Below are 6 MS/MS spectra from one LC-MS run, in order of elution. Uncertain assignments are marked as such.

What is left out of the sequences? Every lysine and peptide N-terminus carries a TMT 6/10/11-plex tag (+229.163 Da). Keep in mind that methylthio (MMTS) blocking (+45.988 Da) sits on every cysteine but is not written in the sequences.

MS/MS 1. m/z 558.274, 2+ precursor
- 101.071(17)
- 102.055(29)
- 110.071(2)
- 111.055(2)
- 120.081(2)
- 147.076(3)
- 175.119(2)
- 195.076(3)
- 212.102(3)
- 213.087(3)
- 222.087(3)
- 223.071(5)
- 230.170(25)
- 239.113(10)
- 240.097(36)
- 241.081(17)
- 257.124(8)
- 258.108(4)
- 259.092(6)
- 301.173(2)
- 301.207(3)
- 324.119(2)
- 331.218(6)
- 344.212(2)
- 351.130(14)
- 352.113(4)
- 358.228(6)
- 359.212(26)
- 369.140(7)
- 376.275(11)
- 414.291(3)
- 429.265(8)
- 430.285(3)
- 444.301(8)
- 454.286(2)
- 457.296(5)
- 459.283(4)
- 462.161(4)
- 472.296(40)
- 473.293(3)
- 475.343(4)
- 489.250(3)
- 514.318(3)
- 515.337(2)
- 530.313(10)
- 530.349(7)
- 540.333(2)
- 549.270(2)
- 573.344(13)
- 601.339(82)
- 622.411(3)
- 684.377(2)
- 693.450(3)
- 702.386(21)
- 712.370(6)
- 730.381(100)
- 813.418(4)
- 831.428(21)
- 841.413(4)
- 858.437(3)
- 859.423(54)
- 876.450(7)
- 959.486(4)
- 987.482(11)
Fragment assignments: no assignments
Shortlist: no confident match
Observed mass: 1114.533 Da

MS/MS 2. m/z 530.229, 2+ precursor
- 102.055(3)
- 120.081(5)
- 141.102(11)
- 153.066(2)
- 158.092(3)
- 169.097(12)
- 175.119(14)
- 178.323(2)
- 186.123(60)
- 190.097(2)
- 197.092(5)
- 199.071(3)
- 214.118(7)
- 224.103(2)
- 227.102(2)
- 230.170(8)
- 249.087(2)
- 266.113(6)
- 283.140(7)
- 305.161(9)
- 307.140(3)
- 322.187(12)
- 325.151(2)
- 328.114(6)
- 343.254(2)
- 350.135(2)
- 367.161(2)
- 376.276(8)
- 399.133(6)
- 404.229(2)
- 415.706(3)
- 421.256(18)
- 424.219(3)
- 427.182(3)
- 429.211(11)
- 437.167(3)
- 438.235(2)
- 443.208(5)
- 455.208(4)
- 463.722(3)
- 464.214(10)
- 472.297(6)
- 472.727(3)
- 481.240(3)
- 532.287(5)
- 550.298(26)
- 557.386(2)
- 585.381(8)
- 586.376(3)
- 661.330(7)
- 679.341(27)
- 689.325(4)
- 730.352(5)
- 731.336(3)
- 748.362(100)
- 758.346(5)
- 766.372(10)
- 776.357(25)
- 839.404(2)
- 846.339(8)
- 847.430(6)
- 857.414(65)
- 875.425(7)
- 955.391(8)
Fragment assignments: no assignments
Shortlist: unassigned
Observed mass: 1058.443 Da

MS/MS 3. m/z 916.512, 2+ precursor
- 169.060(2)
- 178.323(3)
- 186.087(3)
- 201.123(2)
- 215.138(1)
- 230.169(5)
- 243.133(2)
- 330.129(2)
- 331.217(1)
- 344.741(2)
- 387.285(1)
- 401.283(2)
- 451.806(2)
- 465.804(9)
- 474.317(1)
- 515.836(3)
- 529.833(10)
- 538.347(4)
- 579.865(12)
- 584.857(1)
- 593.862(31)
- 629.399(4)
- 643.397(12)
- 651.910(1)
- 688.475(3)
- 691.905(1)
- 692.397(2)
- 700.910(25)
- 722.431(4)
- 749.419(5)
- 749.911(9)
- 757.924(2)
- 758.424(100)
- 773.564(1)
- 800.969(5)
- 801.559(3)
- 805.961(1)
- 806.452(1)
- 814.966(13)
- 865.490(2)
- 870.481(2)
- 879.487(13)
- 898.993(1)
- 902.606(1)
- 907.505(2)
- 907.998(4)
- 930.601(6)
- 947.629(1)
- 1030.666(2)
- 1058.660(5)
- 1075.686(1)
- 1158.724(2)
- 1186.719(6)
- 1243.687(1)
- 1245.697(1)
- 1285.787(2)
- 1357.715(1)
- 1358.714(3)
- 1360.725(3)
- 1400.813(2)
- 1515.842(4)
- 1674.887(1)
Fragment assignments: no assignments
Shortlist: unidentified
Observed mass: 1831.009 Da

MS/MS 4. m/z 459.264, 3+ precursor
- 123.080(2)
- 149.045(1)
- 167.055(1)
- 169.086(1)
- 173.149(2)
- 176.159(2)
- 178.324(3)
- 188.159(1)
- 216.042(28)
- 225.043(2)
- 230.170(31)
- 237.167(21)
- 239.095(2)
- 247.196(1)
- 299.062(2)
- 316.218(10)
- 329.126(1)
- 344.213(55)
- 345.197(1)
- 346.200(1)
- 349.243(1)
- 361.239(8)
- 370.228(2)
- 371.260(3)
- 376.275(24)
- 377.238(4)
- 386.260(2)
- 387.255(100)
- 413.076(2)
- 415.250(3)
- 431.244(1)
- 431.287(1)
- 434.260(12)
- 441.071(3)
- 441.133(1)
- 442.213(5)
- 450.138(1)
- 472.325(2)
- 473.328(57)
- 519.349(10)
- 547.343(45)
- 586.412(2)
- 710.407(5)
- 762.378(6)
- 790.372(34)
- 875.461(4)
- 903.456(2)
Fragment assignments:
376.275 → y1 +K
473.328 → y2 +P
237.167 → y2^2+
586.412 → y3 +L
377.238 → b1 +F
434.260 → b2 +G
547.343 → b3 +L
790.372 → b4 +Y(+79.97)
903.456 → b5 +L
349.243 → a1
519.349 → a3
762.378 → a4
875.461 → a5
216.042 → imm(Y(ph))
230.170 → whole tag
Shortlist:
- FGLY(+79.97)LPK: highly likely, 90%
Modified residues: phosphorylation on Y4 | Protein's organism: Mus musculus | Observed mass: 1374.770 Da

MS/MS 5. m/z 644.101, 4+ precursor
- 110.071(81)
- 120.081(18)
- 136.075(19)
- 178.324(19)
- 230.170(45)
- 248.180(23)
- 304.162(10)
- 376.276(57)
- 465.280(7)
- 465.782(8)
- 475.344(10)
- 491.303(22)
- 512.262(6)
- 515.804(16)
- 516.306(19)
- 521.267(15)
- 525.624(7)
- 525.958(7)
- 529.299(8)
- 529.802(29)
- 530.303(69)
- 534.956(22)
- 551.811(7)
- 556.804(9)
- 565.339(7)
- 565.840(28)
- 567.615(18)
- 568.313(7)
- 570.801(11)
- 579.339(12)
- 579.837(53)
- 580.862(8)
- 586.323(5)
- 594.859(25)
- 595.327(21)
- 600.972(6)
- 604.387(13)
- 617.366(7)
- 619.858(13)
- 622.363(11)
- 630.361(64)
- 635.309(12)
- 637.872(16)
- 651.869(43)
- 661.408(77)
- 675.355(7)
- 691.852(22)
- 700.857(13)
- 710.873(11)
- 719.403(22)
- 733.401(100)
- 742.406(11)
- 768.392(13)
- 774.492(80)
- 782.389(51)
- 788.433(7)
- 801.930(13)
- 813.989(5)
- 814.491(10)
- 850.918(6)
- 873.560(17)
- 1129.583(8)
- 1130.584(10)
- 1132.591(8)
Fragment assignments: no assignments
Shortlist: unassigned
Observed mass: 2572.375 Da

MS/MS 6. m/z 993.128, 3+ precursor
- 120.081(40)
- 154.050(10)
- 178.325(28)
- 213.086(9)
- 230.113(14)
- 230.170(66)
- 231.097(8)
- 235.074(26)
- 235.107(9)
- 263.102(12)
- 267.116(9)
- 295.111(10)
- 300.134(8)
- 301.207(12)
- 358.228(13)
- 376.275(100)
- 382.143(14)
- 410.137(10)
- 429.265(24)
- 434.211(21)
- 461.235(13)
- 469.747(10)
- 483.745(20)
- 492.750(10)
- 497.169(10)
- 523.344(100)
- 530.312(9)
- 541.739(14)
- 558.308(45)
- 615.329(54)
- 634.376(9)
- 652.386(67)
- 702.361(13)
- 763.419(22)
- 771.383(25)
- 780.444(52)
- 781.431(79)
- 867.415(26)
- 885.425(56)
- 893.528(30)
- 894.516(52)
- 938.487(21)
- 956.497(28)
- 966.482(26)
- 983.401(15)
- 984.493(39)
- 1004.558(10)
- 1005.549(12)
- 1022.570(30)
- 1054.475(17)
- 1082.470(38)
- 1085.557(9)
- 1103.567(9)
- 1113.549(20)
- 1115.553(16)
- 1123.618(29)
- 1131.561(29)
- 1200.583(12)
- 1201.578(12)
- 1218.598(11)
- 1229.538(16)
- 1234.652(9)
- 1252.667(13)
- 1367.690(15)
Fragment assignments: no assignments
Shortlist: not identified
Observed mass: 2976.362 Da

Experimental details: Species sampled: Mus musculus. Proteolytic enzyme: trypsin. Spectrometer: Orbitrap Fusion Lumos.